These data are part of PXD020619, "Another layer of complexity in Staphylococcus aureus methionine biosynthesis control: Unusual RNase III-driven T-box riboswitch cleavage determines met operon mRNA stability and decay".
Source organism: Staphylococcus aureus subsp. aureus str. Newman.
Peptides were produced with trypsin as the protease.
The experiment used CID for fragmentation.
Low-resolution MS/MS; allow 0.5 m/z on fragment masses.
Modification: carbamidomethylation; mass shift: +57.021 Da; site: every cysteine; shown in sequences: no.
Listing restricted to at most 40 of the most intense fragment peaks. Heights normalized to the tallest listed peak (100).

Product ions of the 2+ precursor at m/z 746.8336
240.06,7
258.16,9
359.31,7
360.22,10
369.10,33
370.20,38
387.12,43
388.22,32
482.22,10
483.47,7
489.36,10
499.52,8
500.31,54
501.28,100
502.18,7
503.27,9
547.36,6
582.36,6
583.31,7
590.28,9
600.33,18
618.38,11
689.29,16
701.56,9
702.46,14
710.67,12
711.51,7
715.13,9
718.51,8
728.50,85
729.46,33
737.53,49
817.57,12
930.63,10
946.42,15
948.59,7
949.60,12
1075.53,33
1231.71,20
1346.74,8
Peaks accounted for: 737.53 precursor-H2O++; 1075.53 y9; 1231.71 y11; 600.33 y5-H2O; 689.29 y6; 946.42 y8; 817.57 y7; 618.38 y5; 503.27 y4; 258.16 y2-NH3; 1346.74 b12; 547.36 b5
Potential peptides:
- NM[Oxidation]GVEEQADEVQK [secure]
Formula: C59H97N17O26S
Calculated mass: 1491.6511 Da
Explained intensity: 26%
Protein's organism: Staphylococcus aureus
Measured neutral mass: 1491.653 Da
Order taken from the database: N1-M2, G3-V4, E10-Q12